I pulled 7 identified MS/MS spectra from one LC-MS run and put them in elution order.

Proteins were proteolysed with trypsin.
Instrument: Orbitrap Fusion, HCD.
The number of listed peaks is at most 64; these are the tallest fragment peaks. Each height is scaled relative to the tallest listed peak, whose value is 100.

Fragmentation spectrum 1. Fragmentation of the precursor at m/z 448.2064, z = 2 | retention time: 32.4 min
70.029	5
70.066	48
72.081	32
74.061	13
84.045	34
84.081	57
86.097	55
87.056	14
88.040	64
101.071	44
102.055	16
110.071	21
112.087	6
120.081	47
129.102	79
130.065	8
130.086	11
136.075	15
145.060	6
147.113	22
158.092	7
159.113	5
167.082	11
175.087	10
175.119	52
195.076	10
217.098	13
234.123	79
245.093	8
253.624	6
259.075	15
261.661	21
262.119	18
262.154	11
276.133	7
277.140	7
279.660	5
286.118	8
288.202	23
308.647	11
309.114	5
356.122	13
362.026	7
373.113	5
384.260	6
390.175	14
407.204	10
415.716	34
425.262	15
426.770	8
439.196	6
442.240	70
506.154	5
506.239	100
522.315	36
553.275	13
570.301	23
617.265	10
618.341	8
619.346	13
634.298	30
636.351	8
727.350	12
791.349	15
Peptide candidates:
#1 NFQPM(+15.99)SR	very likely
Matched peaks: 506.24 = y4 | 234.12 = a2 | 442.24 = y4-CH4SO | 175.12 = y1 | 70.07 = immonium P | 120.08 = immonium F | 101.07 = immonium Q | 84.05 = immonium Q-NH3 | 634.30 = y5 | 570.30 = y5-CH4SO | 262.12 = b2 | 390.18 = b3 | 87.06 = a1 | 308.65 = y5-H2O++ | 262.15 = y2 | 617.27 = y5-NH3 | 245.09 = b2-NH3 | 158.09 = y1-NH3 | 253.62 = y4++ | 112.09 = immonium R-NH3

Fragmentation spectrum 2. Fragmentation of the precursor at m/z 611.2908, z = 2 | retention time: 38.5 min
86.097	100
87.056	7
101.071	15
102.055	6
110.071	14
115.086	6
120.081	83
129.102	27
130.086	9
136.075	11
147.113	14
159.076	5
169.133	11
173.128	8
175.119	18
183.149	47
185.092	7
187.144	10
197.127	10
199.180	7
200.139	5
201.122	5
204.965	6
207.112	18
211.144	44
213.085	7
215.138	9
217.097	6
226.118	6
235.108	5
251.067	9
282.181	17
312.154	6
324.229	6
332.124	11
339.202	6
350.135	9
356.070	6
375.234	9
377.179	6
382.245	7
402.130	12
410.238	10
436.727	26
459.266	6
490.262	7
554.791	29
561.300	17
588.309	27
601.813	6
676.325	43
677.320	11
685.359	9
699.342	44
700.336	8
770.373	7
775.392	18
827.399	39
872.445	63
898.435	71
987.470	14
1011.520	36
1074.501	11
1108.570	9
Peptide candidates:
#1 FSDPVDADSLR	near certain
Matched peaks: 86.10 = immonium L/I | 120.08 = immonium F | 872.45 = y8 | 676.33 = y6 | 436.73 = y8++ | 775.39 = y7 | 175.12 = y1 | 207.11 = a2 | 561.30 = y5 | 987.47 = y9 | 169.13 = internal PV-CO | 332.12 = b3-H2O | 1074.50 = y10 | 197.13 = internal PV | 375.23 = y3 | 350.14 = b3 | 173.13 = internal SL-CO | 490.26 = y4 | 185.09 = internal DP-CO | 213.09 = internal DP | 312.15 = internal DPV | 217.10 = b2-H2O | 235.11 = b2 | 201.12 = internal SL

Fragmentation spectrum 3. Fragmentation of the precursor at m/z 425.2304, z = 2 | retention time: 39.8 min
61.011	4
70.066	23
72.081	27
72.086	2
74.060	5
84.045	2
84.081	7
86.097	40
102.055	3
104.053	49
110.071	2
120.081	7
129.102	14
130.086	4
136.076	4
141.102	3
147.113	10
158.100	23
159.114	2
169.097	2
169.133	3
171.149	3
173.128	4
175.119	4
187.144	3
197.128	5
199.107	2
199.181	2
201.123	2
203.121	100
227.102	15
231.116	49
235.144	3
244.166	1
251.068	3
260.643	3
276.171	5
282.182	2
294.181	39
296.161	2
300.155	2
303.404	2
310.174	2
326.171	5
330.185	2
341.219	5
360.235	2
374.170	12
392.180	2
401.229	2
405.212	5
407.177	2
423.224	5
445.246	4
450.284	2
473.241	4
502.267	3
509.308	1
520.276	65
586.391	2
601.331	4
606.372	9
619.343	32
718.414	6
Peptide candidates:
#1 MVVPEFK	near certain
Matched peaks: 203.12 = a2 | 520.28 = y4 | 231.12 = b2 | 104.05 = immonium M | 294.18 = y2 | 619.34 = y5 | 72.08 = immonium V | 70.07 = immonium P | 227.10 = internal PE | 129.10 = y1-H2O | 374.17 = internal PEF | 147.11 = y1 | 84.08 = immonium K-NH3 | 120.08 = immonium F | 718.41 = y6 | 276.17 = y2-H2O | 423.22 = y3 | 197.13 = internal VP | 405.21 = y3-H2O | 326.17 = internal VPE | 130.09 = y1-NH3 | 473.24 = internal VPEF | 601.33 = y5-H2O | 260.64 = y4++ | 169.13 = internal VP-CO | 502.27 = y4-H2O | 102.06 = immonium E | 330.19 = b3 | 199.11 = internal PE-CO | 84.05 = immonium E-H2O | 310.17 = y5++

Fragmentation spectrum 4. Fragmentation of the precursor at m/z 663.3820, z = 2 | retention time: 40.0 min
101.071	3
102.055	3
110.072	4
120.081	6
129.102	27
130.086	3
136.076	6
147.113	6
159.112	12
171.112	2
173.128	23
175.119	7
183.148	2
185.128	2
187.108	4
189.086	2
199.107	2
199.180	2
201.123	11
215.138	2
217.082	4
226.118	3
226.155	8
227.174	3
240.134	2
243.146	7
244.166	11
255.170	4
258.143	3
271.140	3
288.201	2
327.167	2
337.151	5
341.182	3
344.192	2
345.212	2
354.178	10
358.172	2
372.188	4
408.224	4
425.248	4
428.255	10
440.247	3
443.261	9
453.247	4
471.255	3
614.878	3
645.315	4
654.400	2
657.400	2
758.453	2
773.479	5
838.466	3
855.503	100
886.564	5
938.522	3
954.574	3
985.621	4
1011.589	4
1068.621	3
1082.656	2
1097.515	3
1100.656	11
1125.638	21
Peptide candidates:
#1 SLGGGVPTQQLLR	near certain
Matched peaks: 855.50 = y7 | 173.13 = a2 | 1125.64 = y11 | 201.12 = b2 | 354.18 = b5-H2O | 428.26 = y7++ | 443.26 = a6 | 175.12 = y1 | 372.19 = b5 | 453.25 = b6-H2O | 1011.59 = y9 | 271.14 = internal GGGV | 227.17 = internal LL | 471.26 = b6 | 1068.62 = y10 | 838.47 = y7-NH3 | 954.57 = y8 | 101.07 = immonium Q | 258.14 = b3 | 199.11 = internal PT | 240.13 = b3-H2O | 358.17 = internal TQQ | 657.40 = y5 | 288.20 = y2 | 344.19 = a5 | 171.11 = internal LG | 327.17 = internal PTQ | 199.18 = internal LL-CO | 758.45 = y6

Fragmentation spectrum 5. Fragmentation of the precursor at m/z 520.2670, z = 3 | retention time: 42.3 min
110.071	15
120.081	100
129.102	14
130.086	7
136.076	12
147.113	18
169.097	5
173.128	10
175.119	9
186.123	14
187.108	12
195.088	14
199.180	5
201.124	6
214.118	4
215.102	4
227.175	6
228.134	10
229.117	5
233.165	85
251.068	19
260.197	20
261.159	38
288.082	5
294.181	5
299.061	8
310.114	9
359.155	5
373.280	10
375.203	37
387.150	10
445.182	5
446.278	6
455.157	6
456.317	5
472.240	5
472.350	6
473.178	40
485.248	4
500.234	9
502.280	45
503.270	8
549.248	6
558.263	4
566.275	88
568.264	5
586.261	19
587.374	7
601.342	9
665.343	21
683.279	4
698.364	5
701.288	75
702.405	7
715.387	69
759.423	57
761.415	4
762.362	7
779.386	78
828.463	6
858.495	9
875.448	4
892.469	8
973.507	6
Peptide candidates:
#1 HGDYLDVGDDVLLK	near certain
Matched peaks: 701.29 = b6 | 759.42 = y7 | 473.18 = b4 | 260.20 = y2 | 586.26 = b5 | 147.11 = y1 | 110.07 = immonium H | 129.10 = y1-H2O | 195.09 = b2 | 136.08 = immonium Y | 387.15 = internal DVGD | 373.28 = y3 | 310.11 = b3 | 858.50 = y8 | 702.41 = y6 | 587.37 = y5 | 130.09 = y1-NH3 | 472.35 = y4 | 288.08 = internal GDD | 445.18 = a4 | 558.26 = a5 | 683.28 = b6-H2O

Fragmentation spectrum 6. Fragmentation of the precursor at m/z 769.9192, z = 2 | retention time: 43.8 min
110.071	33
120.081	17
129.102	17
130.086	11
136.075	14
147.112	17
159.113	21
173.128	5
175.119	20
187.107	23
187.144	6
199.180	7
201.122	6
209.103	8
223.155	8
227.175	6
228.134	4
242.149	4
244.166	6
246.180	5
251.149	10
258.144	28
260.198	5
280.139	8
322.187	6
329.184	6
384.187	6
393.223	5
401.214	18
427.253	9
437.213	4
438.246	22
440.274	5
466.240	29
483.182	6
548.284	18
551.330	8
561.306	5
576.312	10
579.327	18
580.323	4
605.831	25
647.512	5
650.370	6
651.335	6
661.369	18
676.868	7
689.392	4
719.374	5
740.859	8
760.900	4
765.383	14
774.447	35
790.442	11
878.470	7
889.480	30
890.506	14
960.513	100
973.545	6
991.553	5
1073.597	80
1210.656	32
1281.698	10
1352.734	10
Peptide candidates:
#1 SVAAHLADIIFPER	near certain
Matched peaks: 960.51 = y8 | 1073.60 = y9 | 774.45 = y6 | 110.07 = immonium H | 1210.66 = y10 | 889.48 = y7 | 466.24 = b5 | 258.14 = b3 | 605.83 = y10++ | 187.11 = b2 | 438.25 = a5 | 159.11 = a2 | 175.12 = y1 | 401.21 = y3 | 661.37 = y5 | 579.33 = b6 | 548.28 = y4 | 120.08 = immonium F | 765.38 = b8 | 251.15 = internal HL | 1281.70 = y11 | 1352.73 = y12 | 280.14 = internal AAH | 551.33 = a6 | 223.16 = internal HL-CO | 209.10 = internal AH | 676.87 = y12++ | 199.18 = internal II-CO | 878.47 = b9 | 650.37 = b7 | 384.19 = y3-NH3 | 329.18 = b4 | 322.19 = internal AHL | 227.18 = internal II | 973.55 = b10-H2O | 561.31 = b6-H2O | 991.55 = b10 | 393.22 = internal AAHL | 242.15 = internal VAA | 437.21 = internal HLAD

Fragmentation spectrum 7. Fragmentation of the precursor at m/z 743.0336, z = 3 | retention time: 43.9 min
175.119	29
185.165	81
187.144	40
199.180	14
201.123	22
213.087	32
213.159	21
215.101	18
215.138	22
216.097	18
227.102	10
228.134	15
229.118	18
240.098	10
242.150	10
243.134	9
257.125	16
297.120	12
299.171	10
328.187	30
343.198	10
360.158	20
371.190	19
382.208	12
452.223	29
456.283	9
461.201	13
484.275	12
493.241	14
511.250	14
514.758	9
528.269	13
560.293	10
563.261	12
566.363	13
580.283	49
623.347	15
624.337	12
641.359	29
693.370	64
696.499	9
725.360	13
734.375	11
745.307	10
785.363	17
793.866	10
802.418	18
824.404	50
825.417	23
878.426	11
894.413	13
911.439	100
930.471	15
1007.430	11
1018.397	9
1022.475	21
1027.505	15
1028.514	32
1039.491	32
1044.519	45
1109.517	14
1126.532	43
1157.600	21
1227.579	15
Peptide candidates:
#1 TLQQGLPDFTSQSM(+15.99)LQNFR	near certain
Matched peaks: 911.44 = y7 | 824.40 = y6 | 1126.53 = y9 | 187.14 = a2 | 1039.49 = y8 | 641.36 = b6 | 175.12 = y1 | 215.14 = b2 | 1022.48 = y8-NH3 | 360.16 = internal PDF | 785.36 = y13-NH3++ | 623.35 = b6-H2O | 1227.58 = y10 | 511.25 = b5-NH3 | 1109.52 = y9-NH3 | 528.27 = b5 | 894.41 = y7-NH3 | 461.20 = internal PDFT | 624.34 = b6-NH3 | 343.20 = b3 | 299.17 = internal QGL | 793.87 = y13++